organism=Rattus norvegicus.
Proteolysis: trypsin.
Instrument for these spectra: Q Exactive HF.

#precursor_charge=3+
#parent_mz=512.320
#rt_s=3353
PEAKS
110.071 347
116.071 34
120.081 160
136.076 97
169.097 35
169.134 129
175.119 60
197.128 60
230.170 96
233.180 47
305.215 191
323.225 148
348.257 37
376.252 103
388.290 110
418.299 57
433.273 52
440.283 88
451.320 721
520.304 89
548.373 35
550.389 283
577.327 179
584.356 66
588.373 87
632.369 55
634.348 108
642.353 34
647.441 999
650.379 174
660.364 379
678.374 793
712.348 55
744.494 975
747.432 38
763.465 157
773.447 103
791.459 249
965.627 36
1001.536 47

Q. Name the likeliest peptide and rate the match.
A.
1. (tmtpro)-AGSGTLPPVK(tmtpro) (0.99)

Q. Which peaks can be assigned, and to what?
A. y1 (451.320), y2 (550.389), y3 (647.441), y4 (744.494), b1 (376.252), b2 (433.273), b3 (520.304), b4 (577.327), b5 (678.374), b6 (791.459), b5-H2O (660.364), b6-H2O (773.447), a1 (348.257), a5 (650.379), a6 (763.465), internal-PV-CO (169.134), internal-PV (197.128), tag ion (305.215)